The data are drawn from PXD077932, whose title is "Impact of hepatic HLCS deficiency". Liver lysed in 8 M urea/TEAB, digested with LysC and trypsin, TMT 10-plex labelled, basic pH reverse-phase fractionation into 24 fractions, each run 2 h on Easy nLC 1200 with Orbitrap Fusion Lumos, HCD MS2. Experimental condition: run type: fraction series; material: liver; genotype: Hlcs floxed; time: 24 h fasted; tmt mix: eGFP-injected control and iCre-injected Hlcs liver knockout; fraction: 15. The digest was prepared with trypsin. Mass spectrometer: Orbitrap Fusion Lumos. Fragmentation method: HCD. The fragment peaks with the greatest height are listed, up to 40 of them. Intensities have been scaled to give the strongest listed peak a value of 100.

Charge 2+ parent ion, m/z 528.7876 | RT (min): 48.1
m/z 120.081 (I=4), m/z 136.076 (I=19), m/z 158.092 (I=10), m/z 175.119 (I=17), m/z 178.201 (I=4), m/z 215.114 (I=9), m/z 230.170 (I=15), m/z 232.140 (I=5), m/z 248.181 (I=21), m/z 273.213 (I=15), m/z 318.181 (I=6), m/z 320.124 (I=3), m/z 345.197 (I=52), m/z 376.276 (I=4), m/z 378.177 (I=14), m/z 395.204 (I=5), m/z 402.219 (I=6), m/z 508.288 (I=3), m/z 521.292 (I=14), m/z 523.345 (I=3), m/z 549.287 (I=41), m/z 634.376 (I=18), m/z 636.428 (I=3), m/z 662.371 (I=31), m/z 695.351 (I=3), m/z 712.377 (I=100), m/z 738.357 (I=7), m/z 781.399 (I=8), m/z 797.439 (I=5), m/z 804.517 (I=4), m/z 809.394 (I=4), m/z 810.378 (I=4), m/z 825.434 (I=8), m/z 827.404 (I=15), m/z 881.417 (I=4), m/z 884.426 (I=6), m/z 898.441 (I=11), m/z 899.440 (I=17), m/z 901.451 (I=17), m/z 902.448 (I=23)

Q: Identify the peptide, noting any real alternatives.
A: (tmt)-N(deam)GFIYGR - near certain

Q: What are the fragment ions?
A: 175.12 = y1, 232.14 = y2, 395.20 = y3, 508.29 = y4, 712.38 = y6, 345.20 = b1, 402.22 = b2, 549.29 = b3, 662.37 = b4, 825.43 = b5, 158.09 = y1-NH3, 215.11 = y2-NH3, 378.18 = y3-NH3, 695.35 = y6-NH3, 521.29 = a3, 634.38 = a4, 797.44 = a5, 318.18 = int GFI, 120.08 = Imm-F, 136.08 = Imm-Y, 230.17 = whole tag

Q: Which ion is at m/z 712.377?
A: The peak at m/z 712.377 belongs to y6, i.e. the last 6 residues (GFIYGR), charge 1+.

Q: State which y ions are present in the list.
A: y1, y2, y3, y4 and y6.

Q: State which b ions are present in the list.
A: b1, b2, b3, b4 and b5.

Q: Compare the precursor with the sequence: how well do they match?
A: Against the calculated m/z of 528.7874, the error is +0.3 ppm.